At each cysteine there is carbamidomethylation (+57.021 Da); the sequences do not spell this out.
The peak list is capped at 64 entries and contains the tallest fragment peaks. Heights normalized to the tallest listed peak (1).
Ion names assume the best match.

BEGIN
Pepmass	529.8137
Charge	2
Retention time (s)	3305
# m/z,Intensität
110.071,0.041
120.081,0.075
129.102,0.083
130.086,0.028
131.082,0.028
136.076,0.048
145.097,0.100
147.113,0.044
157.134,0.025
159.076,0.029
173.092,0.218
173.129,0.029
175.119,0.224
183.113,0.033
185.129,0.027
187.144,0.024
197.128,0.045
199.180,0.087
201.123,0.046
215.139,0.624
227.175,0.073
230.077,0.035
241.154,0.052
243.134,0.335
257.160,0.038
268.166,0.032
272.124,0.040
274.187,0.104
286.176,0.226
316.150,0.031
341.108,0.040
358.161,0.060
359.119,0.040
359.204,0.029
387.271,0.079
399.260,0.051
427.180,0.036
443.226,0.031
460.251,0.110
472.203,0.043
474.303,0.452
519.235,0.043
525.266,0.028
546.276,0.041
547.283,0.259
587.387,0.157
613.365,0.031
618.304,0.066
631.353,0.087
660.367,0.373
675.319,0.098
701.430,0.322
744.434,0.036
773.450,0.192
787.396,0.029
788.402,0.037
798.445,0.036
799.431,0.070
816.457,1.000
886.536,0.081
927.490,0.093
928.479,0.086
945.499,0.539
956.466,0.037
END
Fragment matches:
y1 +R 175.119
y4 +PST 460.251
y5 +S 547.283
y6 +L 660.367
y7 +L 773.450
y8 +L 886.536
b2 +TA 173.092
b3 +L 286.176
b4 +L 399.260
y4-NH3 443.226
b3-H2O 268.166
a2 145.097
int SPS 272.124
Ranked matches: {"TALLLSPSTR": "99%"}
Modifications: none
Calculated monoisotopic mass: 1057.6132 Da
Precursor mass error: -0.3 ppm
Intensity explained: 26%
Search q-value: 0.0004
Source protein: Alpha-1,3/1,6-mannosyltransferase ALG2 (A0A0F7SF03)
Residues: 362-371
Species: Phaffia rhodozyma
Stretches of unproven order: T1-A2, P7-T9

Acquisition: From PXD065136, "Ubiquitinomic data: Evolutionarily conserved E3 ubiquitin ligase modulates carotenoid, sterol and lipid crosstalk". Taxon: Phaffia rhodozyma. The sample: strain: CBS 6938; material: cells; time: 12 h culture; extract: K-ε-GG ubiquitin remnant peptide enrichment. enzyme=trypsin. Measured on Q Exactive HF-X (HCD).